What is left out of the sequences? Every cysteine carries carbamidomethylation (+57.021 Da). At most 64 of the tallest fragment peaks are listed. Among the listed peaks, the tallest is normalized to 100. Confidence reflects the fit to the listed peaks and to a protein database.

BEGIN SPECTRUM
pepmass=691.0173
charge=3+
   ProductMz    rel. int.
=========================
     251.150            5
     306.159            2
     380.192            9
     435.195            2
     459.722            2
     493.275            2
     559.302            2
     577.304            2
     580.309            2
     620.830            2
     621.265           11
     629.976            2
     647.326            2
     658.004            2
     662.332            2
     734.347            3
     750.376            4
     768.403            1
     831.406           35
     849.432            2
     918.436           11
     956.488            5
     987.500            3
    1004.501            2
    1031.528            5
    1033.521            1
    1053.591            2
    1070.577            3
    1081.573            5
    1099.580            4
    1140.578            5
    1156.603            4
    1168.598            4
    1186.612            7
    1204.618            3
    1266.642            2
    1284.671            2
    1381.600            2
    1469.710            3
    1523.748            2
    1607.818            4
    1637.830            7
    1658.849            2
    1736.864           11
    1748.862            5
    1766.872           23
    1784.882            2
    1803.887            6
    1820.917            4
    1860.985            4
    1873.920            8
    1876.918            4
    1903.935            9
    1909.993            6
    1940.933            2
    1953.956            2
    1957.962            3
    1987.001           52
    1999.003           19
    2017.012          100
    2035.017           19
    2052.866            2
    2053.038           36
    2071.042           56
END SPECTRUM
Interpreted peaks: {"306.159": "y2", "435.195": "y3", "621.265": "y5", "734.347": "y6", "831.406": "y7", "918.436": "y8", "459.722": "y8++", "1031.528": "y9", "1820.917": "y14", "1957.962": "y15", "251.150": "b2", "380.192": "b3", "493.275": "b4", "750.376": "b6", "577.304": "b8++", "620.830": "b9++", "1803.887": "y14-NH3", "1940.933": "y15-NH3", "1748.862": "b14-NH3", "2071.042": "p"}
Leading candidate: LHELQEK(+162.05)LSPLGEEMR
Confidence: good
Modified residues: a hexose on K7
Chemical formula: C88H147N23O32S
Calculated mass: 2070.0303 Da
Mass error: -0.1 ppm
Backbone bonds with an ion: 12 of 15
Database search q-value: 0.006
Protein match: Apolipoprotein A-I (APOA1, P02647)
Position in protein: 158-173
Organism: Homo sapiens
Precursor neutral mass: 2070.030 Da
Order not shown by the fragments: Q5-E6, G12-E13, M15-R16

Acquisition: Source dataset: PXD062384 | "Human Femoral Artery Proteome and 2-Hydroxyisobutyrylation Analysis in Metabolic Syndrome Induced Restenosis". Sample species: Homo sapiens. Proteolysis: trypsin. Mass spectrometer: timsTOF Pro. Fragments with a clear isotope pattern were recalculated as singly charged ions.